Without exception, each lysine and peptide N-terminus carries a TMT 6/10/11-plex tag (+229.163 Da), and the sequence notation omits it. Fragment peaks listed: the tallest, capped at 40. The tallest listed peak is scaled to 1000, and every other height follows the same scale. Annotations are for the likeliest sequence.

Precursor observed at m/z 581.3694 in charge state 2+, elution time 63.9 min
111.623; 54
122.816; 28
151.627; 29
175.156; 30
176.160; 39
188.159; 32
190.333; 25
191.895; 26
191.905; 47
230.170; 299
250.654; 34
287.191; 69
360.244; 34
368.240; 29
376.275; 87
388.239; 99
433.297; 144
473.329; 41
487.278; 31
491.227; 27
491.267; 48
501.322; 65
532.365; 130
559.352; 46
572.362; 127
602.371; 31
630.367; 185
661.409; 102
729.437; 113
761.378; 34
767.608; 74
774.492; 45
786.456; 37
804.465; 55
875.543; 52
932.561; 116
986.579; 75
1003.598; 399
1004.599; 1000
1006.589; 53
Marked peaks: 376.275 [y_1+] | 433.297 [y_2+] | 532.365 [y_3+] | 661.409 [y_4+] | 774.492 [y_5+] | 875.543 [y_6+] | 287.191 [b_1+] | 388.239 [b_2+] | 501.322 [b_3+] | 630.367 [b_4+] | 729.437 [b_5+] | 786.456 [b_6+] | 360.244 [a_2+] | 473.329 [a_3+] | 602.371 [a_4+] | 572.362 [precursor-H2O++] | 230.170 [intact tag]
Candidate peptides:
1) GTLEVGK: 0.99
Calculated monoisotopic mass: 1160.7171 Da
Backbone bonds with an ion: 6 of 6
Observed mass: 1160.724 Da
Stretches of unproven order: none

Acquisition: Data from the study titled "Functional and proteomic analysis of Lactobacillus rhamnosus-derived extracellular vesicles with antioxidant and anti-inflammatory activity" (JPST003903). In terms of species, the sample is from Lacticaseibacillus rhamnosus. Recorded for this sample: strain: BS-Pro-8 (KCTC 15876BP); material: bacterial vesicles (extracellular vesicles and cell-derived vesicles, pooled); method: TMT 6-plex, nano-LC C18, Orbitrap Exploris 480; tmt channels: extracellular vesicles and cell-derived vesicles. Enzyme: trypsin. For these spectra the fragmentation method was HCD.